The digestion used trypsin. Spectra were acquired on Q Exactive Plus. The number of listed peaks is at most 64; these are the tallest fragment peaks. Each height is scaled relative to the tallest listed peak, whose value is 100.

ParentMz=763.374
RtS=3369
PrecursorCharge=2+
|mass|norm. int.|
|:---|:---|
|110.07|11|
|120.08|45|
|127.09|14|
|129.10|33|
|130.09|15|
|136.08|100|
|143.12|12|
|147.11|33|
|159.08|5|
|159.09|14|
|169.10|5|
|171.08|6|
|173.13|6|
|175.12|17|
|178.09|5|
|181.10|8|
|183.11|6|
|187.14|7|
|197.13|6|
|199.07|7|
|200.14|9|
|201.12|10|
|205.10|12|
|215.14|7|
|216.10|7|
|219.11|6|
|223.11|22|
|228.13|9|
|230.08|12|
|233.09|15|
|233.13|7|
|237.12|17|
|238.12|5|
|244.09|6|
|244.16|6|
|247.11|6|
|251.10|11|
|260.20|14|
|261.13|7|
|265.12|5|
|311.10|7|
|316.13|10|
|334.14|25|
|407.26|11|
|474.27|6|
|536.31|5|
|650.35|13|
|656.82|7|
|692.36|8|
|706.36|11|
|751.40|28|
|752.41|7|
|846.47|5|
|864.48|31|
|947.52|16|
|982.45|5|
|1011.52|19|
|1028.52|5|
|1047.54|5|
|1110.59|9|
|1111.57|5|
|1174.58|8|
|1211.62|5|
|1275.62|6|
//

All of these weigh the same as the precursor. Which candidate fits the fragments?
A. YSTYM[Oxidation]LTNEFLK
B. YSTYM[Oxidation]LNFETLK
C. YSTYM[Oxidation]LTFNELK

YSTYM[Oxidation]LTNEFLK, candidate A. b and y ions with a match: 11 for A, 8 for B and 9 for C.

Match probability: 90%
Fragment annotation:
imm F 120.08
y1-18 129.10
y1-17 130.09
imm Y 136.08
y1 147.11
int. LT-28 187.14
int. LT-18 197.13
int. LT 215.14
int. TN 216.10
a2 223.11
b2-18 233.09
int. TY-28 237.12
int. NE 244.09
int. TY-18 247.11
b2 251.10
y2 260.20
int. M[Oxidation]L 261.13
int. TY 265.12
int. YM[Oxidation] 311.10
b3-18 334.14
y3 407.26
y4 536.31
y5 650.35
y6 751.40
y7-18 846.47
y7 864.48
y8-64 947.52
y8 1011.52
y9 1174.58
y10 1275.62